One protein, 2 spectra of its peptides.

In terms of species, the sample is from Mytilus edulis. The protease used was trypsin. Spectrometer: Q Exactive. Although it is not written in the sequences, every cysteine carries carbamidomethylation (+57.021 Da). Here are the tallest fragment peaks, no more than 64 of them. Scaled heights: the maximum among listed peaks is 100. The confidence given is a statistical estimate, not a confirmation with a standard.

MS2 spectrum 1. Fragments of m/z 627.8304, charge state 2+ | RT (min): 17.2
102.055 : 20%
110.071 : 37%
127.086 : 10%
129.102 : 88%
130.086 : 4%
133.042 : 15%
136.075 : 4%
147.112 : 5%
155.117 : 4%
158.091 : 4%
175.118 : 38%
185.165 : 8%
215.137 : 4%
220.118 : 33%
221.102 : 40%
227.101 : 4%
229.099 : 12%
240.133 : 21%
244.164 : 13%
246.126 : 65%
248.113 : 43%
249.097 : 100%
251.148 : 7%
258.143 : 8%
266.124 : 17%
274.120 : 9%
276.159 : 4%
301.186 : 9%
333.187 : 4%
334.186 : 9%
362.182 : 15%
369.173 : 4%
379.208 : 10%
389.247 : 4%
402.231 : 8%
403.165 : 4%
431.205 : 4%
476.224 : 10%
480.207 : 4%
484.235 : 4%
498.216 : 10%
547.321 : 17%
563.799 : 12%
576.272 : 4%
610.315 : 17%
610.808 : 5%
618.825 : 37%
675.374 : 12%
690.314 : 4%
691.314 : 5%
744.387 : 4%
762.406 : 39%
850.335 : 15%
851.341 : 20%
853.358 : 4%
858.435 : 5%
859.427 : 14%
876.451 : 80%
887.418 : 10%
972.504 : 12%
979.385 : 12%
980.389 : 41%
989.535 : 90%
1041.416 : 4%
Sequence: QHLNSQSALTR
Confidence: confident
Competing matches: none found
What each peak is: 175.118 y1, 389.247 y3, 547.321 y5, 675.374 y6, 762.406 y7, 876.451 y8, 989.535 y9, 563.799 y10++, 266.124 b2, 379.208 b3, 158.091 y1-NH3, 744.387 y7-H2O, 858.435 y8-H2O, 859.427 y8-NH3, 972.504 y9-NH3, 248.113 b2-H2O, 249.097 b2-NH3, 362.182 b3-NH3, 476.224 b4-NH3, 691.314 b6-NH3, 618.825 p-H2O++, 215.137 int(LT), 251.148 int(HL), 110.071 H immonium

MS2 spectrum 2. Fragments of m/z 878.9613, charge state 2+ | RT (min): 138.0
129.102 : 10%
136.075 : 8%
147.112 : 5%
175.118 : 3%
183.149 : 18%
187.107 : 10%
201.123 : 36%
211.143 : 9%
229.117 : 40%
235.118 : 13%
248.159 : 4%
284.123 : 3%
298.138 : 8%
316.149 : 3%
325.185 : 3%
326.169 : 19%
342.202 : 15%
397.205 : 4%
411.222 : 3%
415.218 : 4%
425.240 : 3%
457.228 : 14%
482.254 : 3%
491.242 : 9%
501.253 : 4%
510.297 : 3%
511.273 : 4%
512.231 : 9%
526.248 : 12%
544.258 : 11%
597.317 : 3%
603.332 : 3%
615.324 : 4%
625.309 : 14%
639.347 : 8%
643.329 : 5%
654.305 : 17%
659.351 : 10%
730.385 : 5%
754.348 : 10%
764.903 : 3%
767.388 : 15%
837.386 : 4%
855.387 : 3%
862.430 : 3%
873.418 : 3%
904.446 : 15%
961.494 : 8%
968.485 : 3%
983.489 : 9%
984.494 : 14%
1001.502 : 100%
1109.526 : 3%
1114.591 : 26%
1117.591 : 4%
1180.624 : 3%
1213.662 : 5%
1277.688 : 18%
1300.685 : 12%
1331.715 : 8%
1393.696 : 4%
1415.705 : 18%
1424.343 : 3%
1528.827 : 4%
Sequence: DLLDSVLPHLYNETK
Confidence: confident
Competing matches: none found
What each peak is: 147.112 y1, 248.159 y2, 491.242 y4, 654.305 y5, 767.388 y6, 904.446 y7, 1001.502 y8, 501.253 y8++, 1114.591 y9, 1213.662 y10, 1300.685 y11, 1415.705 y12, 1528.827 y13, 764.903 y13++, 229.117 b2, 342.202 b3, 457.228 b4, 544.258 b5, 643.329 b6, 129.102 y1-H2O, 983.489 y8-H2O, 984.494 y8-NH3, 526.248 b5-H2O, 625.309 b6-H2O, 201.123 a2, 183.149 int(LP-CO), 187.107 int(SV), 211.143 int(LP), 235.118 int(PH), 298.138 int(LDS-H2O), 316.149 int(LDS), 415.218 int(LDSV), 754.348 int(PHLYNE), 136.075 Y immonium

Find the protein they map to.
CAND1 (MEDL_44298, A0A8S3TDR3).

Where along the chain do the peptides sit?
QHLNSQSALTR (980-990), DLLDSVLPHLYNETK (1051-1065).

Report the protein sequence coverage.
The peptides include 26 of the 1240 residues of the protein (2%).